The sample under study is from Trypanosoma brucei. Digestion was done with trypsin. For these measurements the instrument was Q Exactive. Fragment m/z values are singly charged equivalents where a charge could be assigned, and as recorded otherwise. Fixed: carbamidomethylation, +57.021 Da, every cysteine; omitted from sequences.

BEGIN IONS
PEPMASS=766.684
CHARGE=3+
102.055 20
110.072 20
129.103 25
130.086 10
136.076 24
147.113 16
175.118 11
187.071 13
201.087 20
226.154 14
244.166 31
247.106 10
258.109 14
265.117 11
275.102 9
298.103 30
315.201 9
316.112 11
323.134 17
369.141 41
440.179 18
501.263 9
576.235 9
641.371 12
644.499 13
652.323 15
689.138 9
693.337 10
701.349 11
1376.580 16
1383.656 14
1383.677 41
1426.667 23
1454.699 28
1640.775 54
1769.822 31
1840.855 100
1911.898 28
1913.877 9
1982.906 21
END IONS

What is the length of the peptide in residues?
24 residues in total.

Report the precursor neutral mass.
2297.030 Da = 3 × (m/z − 1.00728).

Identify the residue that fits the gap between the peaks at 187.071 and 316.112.
The gap is 129.041, which matches glutamate (E), residue mass 129.043.

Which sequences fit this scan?
1) EGEAAAEGEAPKEGEAAAEGEAPK (very high)

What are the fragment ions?
- y19, 1840.855
- y17, 1640.775
- y14, 1383.677
- b4-H2O, 369.141
- y2, 244.166
- y18, 1769.822
- b3-H2O, 298.103
- y20, 1911.898
- y15, 1454.699
- y1-H2O, 129.103
- y21, 1982.906
- internal EA, 201.087
- a1, 102.055
- b5-H2O, 440.179
- y1, 147.113
- y2-H2O, 226.154
- internal GEA, 258.109
- b2, 187.071
- b3, 316.112
- y7, 701.349
- y1-NH3, 130.086
- y5, 501.263
- y3, 315.201

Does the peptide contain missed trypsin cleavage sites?
Uncut after K12; total 1.

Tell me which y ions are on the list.
y1, y2, y3, y5, y7, y14, y15, y17, y18, y19, y20 and y21.